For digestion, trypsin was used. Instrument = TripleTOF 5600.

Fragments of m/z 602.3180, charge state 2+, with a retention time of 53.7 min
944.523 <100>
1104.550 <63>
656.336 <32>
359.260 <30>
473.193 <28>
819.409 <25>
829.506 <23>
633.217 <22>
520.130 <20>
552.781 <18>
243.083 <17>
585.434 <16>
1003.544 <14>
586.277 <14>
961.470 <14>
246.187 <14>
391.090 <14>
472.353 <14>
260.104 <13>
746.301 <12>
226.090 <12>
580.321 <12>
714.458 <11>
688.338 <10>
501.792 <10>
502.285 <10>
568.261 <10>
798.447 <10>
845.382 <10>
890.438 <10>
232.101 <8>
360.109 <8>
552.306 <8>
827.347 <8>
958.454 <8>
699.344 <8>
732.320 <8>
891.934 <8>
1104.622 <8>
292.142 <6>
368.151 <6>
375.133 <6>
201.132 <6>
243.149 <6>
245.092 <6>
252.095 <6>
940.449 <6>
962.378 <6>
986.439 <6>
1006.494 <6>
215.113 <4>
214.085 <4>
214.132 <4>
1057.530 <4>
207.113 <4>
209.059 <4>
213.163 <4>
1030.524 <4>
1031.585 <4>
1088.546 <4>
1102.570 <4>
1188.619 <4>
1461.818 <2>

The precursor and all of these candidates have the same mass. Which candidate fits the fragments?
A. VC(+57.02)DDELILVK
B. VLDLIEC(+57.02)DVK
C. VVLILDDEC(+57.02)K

Best fit: A

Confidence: 99%
Peak assignments:
| m/z | ion |
|---|---|
| 944.523 | y8 |
| 1104.550 | y9 |
| 359.260 | y3 |
| 829.506 | y7 |
| 520.130 | C(+57.02)DDE internal |
| 552.781 | y9²⁺ |
| 585.434 | y5 |
| 391.090 | C(+57.02)DD internal |
| 472.353 | y4 |
| 260.104 | b2 |
| 845.382 | b7 |
| 827.347 | b7-H2O |
| 958.454 | b8 |
| 375.133 | b3 |
| 940.449 | b8-H2O |
| 1057.530 | b9 |